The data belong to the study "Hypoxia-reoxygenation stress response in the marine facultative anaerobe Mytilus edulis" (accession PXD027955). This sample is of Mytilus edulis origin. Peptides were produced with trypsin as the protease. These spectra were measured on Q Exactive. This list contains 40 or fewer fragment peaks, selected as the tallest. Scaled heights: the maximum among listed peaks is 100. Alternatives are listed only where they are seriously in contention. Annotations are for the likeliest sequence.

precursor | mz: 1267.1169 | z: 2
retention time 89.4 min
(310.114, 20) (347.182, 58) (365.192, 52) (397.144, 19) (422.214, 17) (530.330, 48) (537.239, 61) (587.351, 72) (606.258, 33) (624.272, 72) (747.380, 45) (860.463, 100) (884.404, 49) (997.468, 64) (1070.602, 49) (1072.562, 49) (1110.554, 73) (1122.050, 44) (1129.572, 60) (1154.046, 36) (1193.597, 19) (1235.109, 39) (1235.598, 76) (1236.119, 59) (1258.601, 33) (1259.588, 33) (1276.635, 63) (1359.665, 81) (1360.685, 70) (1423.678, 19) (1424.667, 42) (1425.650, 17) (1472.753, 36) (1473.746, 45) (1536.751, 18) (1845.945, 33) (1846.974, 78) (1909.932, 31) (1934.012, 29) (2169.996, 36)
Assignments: 310.114 int HGD | 347.182 b(3)-H2O+ | 365.192 b(3)+ | 397.144 int HGDS | 422.214 b(4)+ | 530.330 y(5)+ | 537.239 b(5)+ | 587.351 y(6)+ | 606.258 b(6)-H2O+ | 624.272 b(6)+ | 747.380 y(7)+ | 860.463 y(8)+ | 997.468 b(9)+ | 1110.554 b(10)+ | 1129.572 y(11)+ | 1193.597 b(11)-CH4SO+ | 1235.109 precursor-CH4SO++ | 1258.601 precursor-NH3++ | 1276.635 y(12)+ | 1359.665 y(13)-CH4SO+ | 1423.678 y(13)+ | 1472.753 y(14)-CH4SO+ | 1473.746 y(14)-CH4SO+ iso1 | 1536.751 y(14)+ | 1845.945 y(17)-CH4SO+ | 1909.932 y(17)+
Leading candidate: NLHGDSPYLIM[Oxidation]FGPDIC[Carbamidomethyl]GPGTKK
Confidence: 99%
Not ruled out: none
Mods: oxidation on M11 and carbamidomethylation on C17
Chemical formula: C112H173N29O34S2
Share of listed intensity explained: 65%
Order taken from the database: N1-H3, P7-L9, G13-D15, P19-K23